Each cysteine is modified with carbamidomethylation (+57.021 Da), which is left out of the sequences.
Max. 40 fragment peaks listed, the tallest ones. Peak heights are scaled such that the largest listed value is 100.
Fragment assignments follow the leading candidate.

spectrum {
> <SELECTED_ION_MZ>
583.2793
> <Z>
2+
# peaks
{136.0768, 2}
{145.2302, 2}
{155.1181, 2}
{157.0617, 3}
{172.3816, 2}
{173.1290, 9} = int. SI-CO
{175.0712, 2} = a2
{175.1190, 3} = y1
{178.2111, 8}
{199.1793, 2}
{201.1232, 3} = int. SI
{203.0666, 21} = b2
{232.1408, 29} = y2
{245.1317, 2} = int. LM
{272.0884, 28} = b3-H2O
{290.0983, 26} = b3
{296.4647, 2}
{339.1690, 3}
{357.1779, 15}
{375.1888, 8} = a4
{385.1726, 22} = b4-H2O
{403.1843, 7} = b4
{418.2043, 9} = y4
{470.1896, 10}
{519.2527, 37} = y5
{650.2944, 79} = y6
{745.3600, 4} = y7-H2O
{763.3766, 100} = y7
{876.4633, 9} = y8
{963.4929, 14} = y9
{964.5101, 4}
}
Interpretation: SDSILMTADGR
Estimated confidence: 99%
Next best: n/a
Modified residues: none | Calculated mass: 1164.5445 Da | Error: -0.4 ppm | Matched intensity: 88% | Residues whose order the peaks leave open: S1-D2, A8-D9

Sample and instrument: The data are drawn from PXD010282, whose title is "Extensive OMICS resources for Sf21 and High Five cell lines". Species listed for the study: Spodoptera frugiperda and Trichoplusia ni. Experimental condition: strain: High Five; material: cells; extract: tryptic peptides, high pH reversed-phase prefractionated; method: MaxQuant Andromeda peak list, HCD FTMS. Digest: trypsin. Processing: isotope clusters collapsed and converted to charge 1; other peaks left as measured.